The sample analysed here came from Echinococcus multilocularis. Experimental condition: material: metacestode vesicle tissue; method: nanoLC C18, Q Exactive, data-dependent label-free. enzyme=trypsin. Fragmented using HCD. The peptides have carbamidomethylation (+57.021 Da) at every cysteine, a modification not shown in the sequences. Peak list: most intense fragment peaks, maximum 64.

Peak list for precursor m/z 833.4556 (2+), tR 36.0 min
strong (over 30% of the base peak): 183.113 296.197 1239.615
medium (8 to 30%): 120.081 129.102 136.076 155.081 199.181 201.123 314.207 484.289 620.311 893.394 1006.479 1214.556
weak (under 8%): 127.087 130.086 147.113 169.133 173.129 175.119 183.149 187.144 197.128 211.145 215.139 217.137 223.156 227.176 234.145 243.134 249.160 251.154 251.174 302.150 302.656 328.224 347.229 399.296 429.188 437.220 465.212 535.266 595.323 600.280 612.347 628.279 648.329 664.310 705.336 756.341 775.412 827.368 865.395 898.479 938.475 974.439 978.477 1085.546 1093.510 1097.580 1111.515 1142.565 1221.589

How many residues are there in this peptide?
Peptide length = 14 residues.

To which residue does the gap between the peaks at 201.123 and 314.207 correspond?
Subtraction gives 113.084, which matches the residue mass of leucine or isoleucine (L/I) (113.084).

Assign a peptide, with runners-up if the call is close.
* VTLIPGFYYQHLSK [very strong, 99%]

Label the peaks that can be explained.
immonium F = 120.081 | int PG-CO = 127.087 | y1-H2O = 129.102 | y1-NH3 = 130.086 | immonium Y = 136.076 | y1 = 147.113 | int PG = 155.081 | a2 = 173.129 | b2-H2O = 183.113 | int IP-CO = 183.149 | int TL-CO = 187.144 | int TL-H2O = 197.128 | int LI-CO = 199.181 | b2 = 201.123 | int IP = 211.145 | int TL = 215.139 | int LI = 227.176 | y2 = 234.145 | b3-H2O = 296.197 | int PGF = 302.150 | b3 = 314.207 | int TLI = 328.224 | y3 = 347.229 | int YQH = 429.188 | int PGFY = 465.212 | y4 = 484.289 | y5-NH3 = 595.323 | y5 = 612.347 | y10^2 = 620.311 | int PGFYY = 628.279 | int PGFYYQ = 756.341 | y6 = 775.412 | y7 = 938.475 | y8 = 1085.546 | y9 = 1142.565 | y10 = 1239.615